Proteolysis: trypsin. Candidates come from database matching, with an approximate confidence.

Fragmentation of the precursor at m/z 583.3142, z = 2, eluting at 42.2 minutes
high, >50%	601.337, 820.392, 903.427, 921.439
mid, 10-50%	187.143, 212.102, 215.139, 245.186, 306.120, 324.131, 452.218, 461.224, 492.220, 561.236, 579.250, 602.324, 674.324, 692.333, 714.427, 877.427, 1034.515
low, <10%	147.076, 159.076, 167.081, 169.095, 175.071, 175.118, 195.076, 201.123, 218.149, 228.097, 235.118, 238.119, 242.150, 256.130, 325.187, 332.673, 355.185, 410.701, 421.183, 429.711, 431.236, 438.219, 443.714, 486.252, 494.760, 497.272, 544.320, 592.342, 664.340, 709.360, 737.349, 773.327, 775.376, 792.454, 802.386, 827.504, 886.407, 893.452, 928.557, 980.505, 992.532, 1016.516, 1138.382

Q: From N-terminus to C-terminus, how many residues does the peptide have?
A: It has 11 residues.

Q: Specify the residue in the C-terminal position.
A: Leucine or isoleucine, written L/I.

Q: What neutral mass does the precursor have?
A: The neutral mass is 1164.614 Da, from (m/z − 1.00728) × 2.

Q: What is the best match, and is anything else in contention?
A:
1. GEHPASLQTLL (99%)

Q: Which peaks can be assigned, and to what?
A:
245.186 y2
324.131 b3
421.183 b4
492.220 b5
579.250 b6
692.333 b7
820.392 b8
410.701 b8(2+)
921.439 b9
461.224 b9(2+)
1034.515 b10
306.120 b3-18
561.236 b6-18
674.324 b7-18
802.386 b8-18
903.427 b9-18
452.218 b9-18(2+)
1016.516 b10-18
159.076 a2
664.340 a7
893.452 a9
169.095 internal PA
187.143 internal TL-28
201.123 internal SL
215.139 internal TL
235.118 internal HP
238.119 internal PAS-18
242.150 internal LQ
256.130 internal PAS
497.272 internal PASLQ

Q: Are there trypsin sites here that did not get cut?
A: Zero.